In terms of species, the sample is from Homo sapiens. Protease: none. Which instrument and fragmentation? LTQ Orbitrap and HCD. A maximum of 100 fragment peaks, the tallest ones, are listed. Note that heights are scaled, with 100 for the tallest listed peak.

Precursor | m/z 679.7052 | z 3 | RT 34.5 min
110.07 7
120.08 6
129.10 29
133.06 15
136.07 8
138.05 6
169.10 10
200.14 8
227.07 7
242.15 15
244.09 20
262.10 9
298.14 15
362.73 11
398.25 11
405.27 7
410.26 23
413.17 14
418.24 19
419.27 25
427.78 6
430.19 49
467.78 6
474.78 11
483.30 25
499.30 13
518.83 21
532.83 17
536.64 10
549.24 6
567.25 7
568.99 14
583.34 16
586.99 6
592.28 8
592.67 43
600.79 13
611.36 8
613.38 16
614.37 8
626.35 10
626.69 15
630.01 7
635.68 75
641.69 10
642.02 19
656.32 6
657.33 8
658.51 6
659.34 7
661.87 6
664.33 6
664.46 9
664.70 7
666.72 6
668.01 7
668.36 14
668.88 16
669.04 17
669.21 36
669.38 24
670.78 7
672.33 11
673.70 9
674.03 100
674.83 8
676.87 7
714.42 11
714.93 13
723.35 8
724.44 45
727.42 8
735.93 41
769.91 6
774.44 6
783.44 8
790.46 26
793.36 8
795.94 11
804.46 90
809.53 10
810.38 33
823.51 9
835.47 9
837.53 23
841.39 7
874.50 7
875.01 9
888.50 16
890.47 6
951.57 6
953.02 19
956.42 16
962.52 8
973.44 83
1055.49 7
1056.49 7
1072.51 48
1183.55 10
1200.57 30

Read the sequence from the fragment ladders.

Precursor: m/z 679.7052; charge: 3+; neutral mass: 2036.094 Da.

y ions read from the C-terminal end; the starting point is water plus a proton (19.018):
y1 133.06: +114.04 = N
y2 262.10: +129.04 = E
y4 430.19: +168.09 = a gap that fits A + P (order open)
y5 567.25: +137.06 = H
y6 723.35: +156.10 = R
y7 810.38: +87.03 = S
y8 973.44: +163.06 = Y
y9 1072.51: +99.07 = V
y10 1200.57: +128.06 = Q
Last y ion to whole peptide (MH+): 836.53 = unidentified residues

The b series goes from the N-terminus, and its starting value is a proton (1.007):
b2 242.15: +241.14 = a gap that fits L/I + Q (order open)
b3 398.25: +156.10 = R
b4 499.30: +101.05 = T
b6 724.44: +225.14 = a gap that fits K + P (order open)
b7 837.53: +113.09 = L/I

Combined: [gap 241.14]RT[gap 225.14]LQVYSRH[gap 168.09]EN. These steps give only the mass of each gap. Read L as L or I.

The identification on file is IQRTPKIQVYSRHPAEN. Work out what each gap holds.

The gap of 241.14 is IQ, calculated 241.143.
The gap of 225.14 is PK, calculated 225.148.
The gap of 168.09 is PA, calculated 168.090.
Calculated mass 2036.092 Da; observed 2036.094 Da.

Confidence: 99%
Annotation: 133.06 y1+ +N; 262.10 y2+ +E; 430.19 y4+ +PA; 567.25 y5+ +H; 723.35 y6+ +R; 810.38 y7+ +S; 973.44 y8+ +Y; 1072.51 y9+ +V; 1200.57 y10+ +Q; 600.79 y10++; 657.33 y11++ +I; 769.91 y13++ +PK; 242.15 b2+ +IQ; 398.25 b3+ +R; 499.30 b4+ +T; 724.44 b6+ +PK; 362.73 b6++; 837.53 b7+ +I; 419.27 b7++; 483.30 b8++ +Q; 532.83 b9++ +V; 735.93 b12++ +YSR; 804.46 b13++ +H; 888.50 b15++ +PA; 953.02 b16++ +E; 244.09 y2-H2O+; 413.17 y4-NH3+; 549.24 y5-H2O+; 793.36 y7-NH3+; 956.42 y8-NH3+; 1055.49 y9-NH3+; 1183.55 y10-NH3+; 592.28 y10-NH3++; 410.26 b7-H2O++; 474.78 b8-NH3++; 727.42 b12-NH3++; 795.94 b13-NH3++; 809.53 a7+; 673.70 prec-H2O+++; 674.03 prec-NH3+++; 169.10 internal-PA; 298.14 internal-PAE; 110.07 H immonium; 136.07 Y immonium; 1056.49 y9-NH3+ isotope